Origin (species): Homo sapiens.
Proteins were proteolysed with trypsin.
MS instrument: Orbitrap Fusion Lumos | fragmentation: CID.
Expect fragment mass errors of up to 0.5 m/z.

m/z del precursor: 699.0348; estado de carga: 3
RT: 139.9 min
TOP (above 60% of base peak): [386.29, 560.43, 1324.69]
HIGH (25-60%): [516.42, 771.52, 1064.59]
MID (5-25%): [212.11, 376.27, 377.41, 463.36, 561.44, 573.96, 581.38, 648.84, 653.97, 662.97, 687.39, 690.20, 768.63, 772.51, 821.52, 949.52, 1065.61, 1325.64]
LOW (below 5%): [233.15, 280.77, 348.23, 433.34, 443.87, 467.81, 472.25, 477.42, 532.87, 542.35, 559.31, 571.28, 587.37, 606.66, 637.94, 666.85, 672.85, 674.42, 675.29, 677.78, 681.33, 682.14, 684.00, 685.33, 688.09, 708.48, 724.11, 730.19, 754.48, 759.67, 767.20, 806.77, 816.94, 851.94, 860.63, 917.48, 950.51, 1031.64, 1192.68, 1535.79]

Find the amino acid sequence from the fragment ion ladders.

A precursor at m/z 699.0348 with charge 3+ means a neutral mass of 2094.083 Da.

The y ions, taken from the C-terminus, build up from water plus a proton (19.018):
y1 376.27: +357.25 = K(+229.16)
y2 463.36: +87.09 = S
y3 560.43: +97.07 = P
y4 674.42: +113.99 = N
y5 771.52: +97.10 = P
y7 1031.64: +260.12 = maybe E + M, or F + L/I, or L/I + M(+15.99), or P + Y; order not shown
Going from the last y ion to the whole peptide (MH+): 1063.45 = residues left unassigned

In the b series, reading runs from the N-terminus and begins at a proton (1.007):
b? 708.48: +707.47 = residues left unassigned
b? 821.52: +113.04 = L/I
b? 949.52: +128.00 = Q
b? 1064.59: +115.07 = D
b? 1324.69: +260.10 = maybe E + M, or F + L/I, or L/I + M(+15.99), or P + Y; order not shown
b? 1535.79: +211.10 = maybe N + P; order not shown
Delta (MH+ - H2O - last b): 541.29 = residues left unassigned

Result: [gap 707.47]LQD[gap 260.10]PNPSK(+229.16), incomplete where a mass is shown. Each L may be isoleucine.

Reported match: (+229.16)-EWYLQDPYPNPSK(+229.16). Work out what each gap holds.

Gap 707.47 -> (+229.16)-EWY (707.348)
Gap 260.10 -> PY (260.116)
Whole peptide: calculated 2094.083 Da, measured 2094.083.

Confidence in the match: very high
Assigned peaks: 386.29 is y5²⁺, 1324.69 is b8, 560.43 is y3, 771.52 is y5, 516.42 is y7²⁺, 1064.59 is b6, 581.38 is b7²⁺, 1325.64 is b8+i, 662.97 is b8²⁺, 949.52 is b5, 573.96 is y8²⁺, 376.27 is y1, 772.51 is y5+i, 768.63 is b10²⁺, 463.36 is y2, 561.44 is y3+i, 653.97 is b8-H2O²⁺, 821.52 is b4, 1065.61 is b6+i, 280.77 is y3²⁺, 674.42 is y4, 708.48 is b3, 816.94 is b11²⁺, 1031.64 is y7, 532.87 is b6²⁺, 754.48 is y5-NH3, 637.94 is y9²⁺, 675.29 is y4+i, 950.51 is b5+i, 1535.79 is b10